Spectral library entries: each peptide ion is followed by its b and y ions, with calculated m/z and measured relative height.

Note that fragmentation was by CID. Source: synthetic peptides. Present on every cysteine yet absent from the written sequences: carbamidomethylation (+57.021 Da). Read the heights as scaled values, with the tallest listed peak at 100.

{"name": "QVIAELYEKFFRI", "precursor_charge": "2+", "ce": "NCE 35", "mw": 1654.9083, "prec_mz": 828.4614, "peak_list": [[288.203, 5, "y2"], [341.218, 11, "b3"], [412.255, 5, "b4"], [420.242, 1, "y6++"], [435.271, 14, "y3"], [541.298, 9, "b5"], [558.316, 5, "y8++"], [582.340, 49, "y4"], [611.329, 3, "b10++"], [654.382, 10, "b6"], [658.356, 24, "y10++"], [684.864, 2, "b11++"], [710.435, 52, "y5"], [714.898, 98, "y11++"], [762.914, 100, "b12++"], [764.432, 58, "y12++"], [817.445, 2, "b7"], [839.477, 30, "y6"], [946.488, 12, "b8"], [1002.541, 47, "y7"], [1074.583, 6, "b9"], [1115.625, 42, "y8"], [1221.651, 6, "b10"], [1244.667, 22, "y9"], [1315.704, 34, "y10"], [1368.720, 5, "b11"], [1428.789, 24, "y11"], [1527.857, 1, "y12"]]}

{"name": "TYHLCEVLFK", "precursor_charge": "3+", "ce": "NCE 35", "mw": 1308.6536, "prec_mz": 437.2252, "peak_list": [[147.113, 7, "y1"], [147.594, 7, "y2++"], [201.592, 1, "b3++"], [258.134, 3, "b4++"], [265.118, 3, "b2"], [294.181, 23, "y2"], [338.150, 10, "b5++"], [407.265, 100, "y3"], [454.749, 14, "y7++"], [506.334, 46, "y4"], [508.747, 5, "b8++"], [515.261, 7, "b4"], [582.281, 2, "b9++"], [635.376, 30, "y5"], [675.292, 9, "b5"], [795.407, 5, "y6"], [804.334, 24, "b6"], [903.403, 7, "b7"], [908.491, 4, "y7"], [1016.487, 3, "b8"], [1045.550, 1, "y8"]]}

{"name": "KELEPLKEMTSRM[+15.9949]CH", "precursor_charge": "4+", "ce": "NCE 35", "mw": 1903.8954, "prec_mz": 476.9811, "peak_list": [[156.077, 6, "y1"], [186.118, 1, "b3++"], [207.086, 1, "y4+++"], [250.639, 1, "b4++"], [258.145, 2, "b2"], [299.166, 2, "b5++"], [313.460, 1, "y7+++"], [316.107, 3, "y2"], [323.187, 1, "b8+++"], [356.474, 1, "y8+++"], [366.867, 1, "b9+++"], [371.229, 2, "b3"], [404.165, 1, "y6++"], [419.755, 2, "b7++"], [469.218, 100, "y11+++"], [469.686, 100, "y7++"], [484.277, 4, "b8++"], [500.271, 11, "b4"], [512.232, 4, "y12+++"], [530.606, 2, "b13+++"], [534.207, 21, "y8++"], [549.797, 25, "b9++"], [549.927, 25, "y13+++"], [583.949, 14, "b14+++"], [592.941, 64, "y14+++"], [597.324, 4, "b5"], [598.254, 21, "y9++"], [619.244, 2, "y4"], [643.837, 1, "b11++"], [654.797, 4, "y10++"], [703.323, 19, "y11++"], [706.276, 1, "y5"], [710.408, 5, "b6"], [767.844, 2, "y12++"], [795.405, 1, "b13++"], [807.324, 1, "y6"], [824.386, 1, "y13++"], [838.503, 1, "b7"], [967.546, 1, "b8"], [1067.407, 1, "y8"]]}

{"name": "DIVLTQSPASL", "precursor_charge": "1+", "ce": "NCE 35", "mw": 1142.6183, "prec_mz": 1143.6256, "peak_list": [[328.187, 2, "b3"], [387.224, 8, "y4"], [441.271, 7, "b4"], [474.256, 12, "y5"], [542.318, 12, "b5"], [602.314, 8, "y6"], [670.377, 9, "b6"], [703.362, 17, "y7"], [757.409, 100, "b7"], [816.446, 23, "y8"], [854.462, 2, "b8"], [915.515, 9, "y9"], [925.499, 14, "b9"], [1012.531, 45, "b10"]]}

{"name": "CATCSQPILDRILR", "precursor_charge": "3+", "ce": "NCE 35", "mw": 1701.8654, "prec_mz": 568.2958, "peak_list": [[175.119, 1, "y1"], [201.147, 1, "y3++"], [232.075, 5, "b2"], [279.198, 3, "y4++"], [288.203, 1, "y2"], [333.123, 3, "b3"], [336.711, 1, "y5++"], [393.253, 1, "y6++"], [401.287, 1, "y3"], [449.795, 1, "y7++"], [493.153, 1, "b4"], [498.322, 8, "y8++"], [557.388, 12, "y4"], [562.351, 100, "y9++"], [580.185, 1, "b5"], [605.867, 15, "y10++"], [672.415, 2, "y5"], [685.882, 18, "y11++"], [708.244, 2, "b6"], [708.342, 2, "b12++"], [736.406, 72, "y12++"], [771.925, 2, "y13++"], [785.499, 1, "y6"], [805.297, 1, "b7"], [898.583, 1, "y7"], [918.381, 1, "b8"], [1146.492, 1, "b10"]]}

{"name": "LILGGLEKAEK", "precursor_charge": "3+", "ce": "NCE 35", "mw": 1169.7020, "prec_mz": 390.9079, "peak_list": [[147.113, 1, "y1"], [227.175, 9, "b2"], [276.155, 1, "y2"], [302.669, 1, "y5++"], [340.259, 1, "b3"], [347.193, 1, "y3"], [416.232, 5, "y8++"], [448.284, 1, "b9++"], [454.302, 1, "b5"], [472.774, 100, "y9++"], [475.287, 1, "y4"], [512.805, 1, "b10++"], [529.316, 6, "y10++"], [567.386, 1, "b6"], [604.330, 1, "y5"], [696.429, 1, "b7"], [774.436, 1, "y7"], [824.524, 1, "b8"], [831.457, 1, "y8"]]}

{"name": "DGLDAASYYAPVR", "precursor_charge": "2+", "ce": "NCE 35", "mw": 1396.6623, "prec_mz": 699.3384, "peak_list": [[274.187, 1, "y2"], [286.140, 5, "b3"], [371.240, 75, "y3"], [401.167, 10, "b4"], [428.222, 4, "y7++"], [442.277, 79, "y4"], [463.740, 1, "y8++"], [472.204, 18, "b5"], [499.259, 1, "y9++"], [543.241, 41, "b6"], [556.772, 1, "y10++"], [605.341, 68, "y5"], [613.314, 5, "y11++"], [630.273, 22, "b7"], [641.825, 1, "y12++"], [768.404, 48, "y6"], [793.336, 25, "b8"], [855.436, 100, "y7"], [926.473, 58, "y8"], [956.400, 46, "b9"], [997.510, 22, "y9"], [1027.437, 54, "b10"], [1112.537, 23, "y10"], [1124.490, 1, "b11"], [1223.558, 4, "b12"], [1225.621, 1, "y11"]]}

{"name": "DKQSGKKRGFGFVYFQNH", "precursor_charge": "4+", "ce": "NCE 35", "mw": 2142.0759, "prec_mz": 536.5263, "peak_list": [[156.077, 4, "y1"], [215.450, 1, "b6+++"], [230.114, 2, "b4++"], [244.129, 2, "b2"], [258.149, 1, "b7+++"], [270.120, 4, "y2"], [273.127, 4, "y4++"], [310.182, 1, "b8+++"], [329.189, 1, "b9+++"], [354.659, 17, "y5++"], [372.188, 1, "b3"], [378.212, 1, "b10+++"], [386.719, 1, "b7++"], [397.219, 2, "b11+++"], [398.178, 10, "y3"], [404.193, 3, "y6++"], [446.242, 13, "b12+++"], [457.891, 2, "y11+++"], [459.220, 4, "b4"], [479.265, 100, "b13+++"], [493.281, 4, "b9++"], [500.590, 10, "y12+++"], [506.238, 8, "y8++"], [516.241, 16, "b5"], [543.288, 1, "y13+++"], [545.247, 28, "y4"], [562.295, 1, "y14+++"], [566.815, 1, "b10++"], [582.642, 18, "b15+++"], [591.306, 2, "y15+++"], [595.325, 2, "b11++"], [608.283, 1, "y10++"], [633.992, 3, "y16+++"], [644.336, 4, "b6"], [663.343, 8, "b17+++"], [668.860, 33, "b12++"], [676.690, 3, "y17+++"], [686.333, 1, "y11++"], [708.310, 39, "y5"], [718.394, 84, "b13++"], [750.381, 6, "y12++"], [772.431, 1, "b7"], [799.926, 25, "b14++"], [807.378, 2, "y6"], [814.428, 1, "y13++"], [873.460, 2, "b15++"], [886.455, 1, "y15++"], [928.532, 1, "b8"], [937.489, 1, "b16++"], [954.447, 1, "y7"], [985.554, 1, "b9"], [994.510, 1, "b17++"], [1011.468, 1, "y8"], [1014.532, 1, "y17++"], [1158.537, 1, "y9"], [1189.644, 1, "b11"]]}